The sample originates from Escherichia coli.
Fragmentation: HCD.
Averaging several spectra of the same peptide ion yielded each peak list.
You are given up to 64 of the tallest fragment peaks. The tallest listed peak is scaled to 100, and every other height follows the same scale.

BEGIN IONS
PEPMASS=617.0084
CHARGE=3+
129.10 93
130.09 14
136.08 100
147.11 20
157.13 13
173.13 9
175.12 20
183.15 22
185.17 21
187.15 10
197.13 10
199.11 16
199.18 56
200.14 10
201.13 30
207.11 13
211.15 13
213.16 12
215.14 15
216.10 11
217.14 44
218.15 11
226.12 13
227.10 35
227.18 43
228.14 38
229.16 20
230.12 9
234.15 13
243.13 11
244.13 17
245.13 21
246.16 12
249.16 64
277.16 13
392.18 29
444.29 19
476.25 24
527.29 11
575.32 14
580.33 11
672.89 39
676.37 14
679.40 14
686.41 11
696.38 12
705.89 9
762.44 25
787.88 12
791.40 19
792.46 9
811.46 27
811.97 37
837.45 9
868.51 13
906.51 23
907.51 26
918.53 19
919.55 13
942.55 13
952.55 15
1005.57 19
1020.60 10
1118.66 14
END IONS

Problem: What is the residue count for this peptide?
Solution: The peptide is 16 residues long.

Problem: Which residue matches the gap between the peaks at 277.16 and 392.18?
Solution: gap=115.02; residue=aspartate (D); residue mass=115.03

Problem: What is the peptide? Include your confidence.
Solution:
1) YIDIPELVANVKFEAK (0.99)

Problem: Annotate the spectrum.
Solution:
| m/z | ion |
|---|---|
| 136.08 | imm Y |
| 129.10 | y_1-H2O |
| 249.16 | a_2 |
| 672.89 | y_12(2+) |
| 201.13 | y_2-NH3 |
| 392.18 | b_3 |
| 907.51 | y_8 M+1 |
| 476.25 | y_4-H2O |
| 906.51 | y_8 |
| 147.11 | y_1 |
| 130.09 | y_1-NH3 |
| 1118.66 | y_10 |
| 277.16 | b_2 |
| 218.15 | y_2 |
| 200.14 | y_2-H2O |

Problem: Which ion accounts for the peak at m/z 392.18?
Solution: m/z 392.18, ion b_3, the first 3 residues (YID), charge 1+.